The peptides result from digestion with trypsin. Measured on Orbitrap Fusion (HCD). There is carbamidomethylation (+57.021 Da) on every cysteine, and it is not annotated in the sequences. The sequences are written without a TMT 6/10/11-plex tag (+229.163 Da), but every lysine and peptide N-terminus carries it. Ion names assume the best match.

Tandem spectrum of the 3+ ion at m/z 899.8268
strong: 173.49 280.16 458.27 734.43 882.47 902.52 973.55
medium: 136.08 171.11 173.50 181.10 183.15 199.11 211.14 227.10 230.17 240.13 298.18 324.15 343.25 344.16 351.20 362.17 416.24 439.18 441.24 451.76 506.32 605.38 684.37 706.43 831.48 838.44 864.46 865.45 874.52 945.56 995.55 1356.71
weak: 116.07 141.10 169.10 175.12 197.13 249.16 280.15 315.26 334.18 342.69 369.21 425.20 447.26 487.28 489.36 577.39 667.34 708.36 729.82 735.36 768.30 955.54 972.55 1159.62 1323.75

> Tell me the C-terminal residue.
R, arginine.

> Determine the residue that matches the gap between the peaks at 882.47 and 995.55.
The gap comes to 113.08. The residue that fits is leucine or isoleucine (L/I), residue mass 113.08.

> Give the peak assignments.
175.12 (y1), 458.27 (y4), 684.37 (y6), 342.69 (y6 2+), 882.47 (y8), 995.55 (y9), 1356.71 (y12), 343.25 (b1), 506.32 (b2), 605.38 (b3), 734.43 (b4), 831.48 (b5), 902.52 (b6), 973.55 (b7), 441.24 (y4-NH3), 667.34 (y6-NH3), 334.18 (y6-NH3 2+), 864.46 (y8-H2O), 865.45 (y8-NH3), 955.54 (b7-H2O), 1323.75 (b11-H2O), 315.26 (a1), 577.39 (a3), 706.43 (a4), 874.52 (a6), 945.56 (a7), 141.10 (int. PA-CO), 169.10 (int. PA), 171.11 (int. PT-CO), 181.10 (int. PT-H2O), 183.15 (int. PL-CO), 197.13 (int. PV), 199.11 (int. PT), 211.14 (int. PL), 227.10 (int. EP), 240.13 (int. PAA), 280.16 (int. PLS-H2O), 298.18 (int. PLS), 324.15 (int. PEP), 344.16 (int. PTY-H2O), 362.17 (int. PTY), 369.21 (int. APLS), 425.20 (int. PTPE), 136.08 (immonium Y), 230.17 (cleaved tag)

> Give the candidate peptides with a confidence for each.
LYVEPAAPLSAPTYIPTPEPVSR
Reliability: very strong, 99%

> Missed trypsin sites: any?
No, none.

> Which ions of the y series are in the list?
y1, y4, y6, y8, y9 and y12.

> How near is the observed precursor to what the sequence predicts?
Theory gives m/z 899.8282; the error is then -1.6 ppm.

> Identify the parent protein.
Titin (A0A8D0P1X1), residues 1334 to 1356 (other genes whose proteins hold it: 31).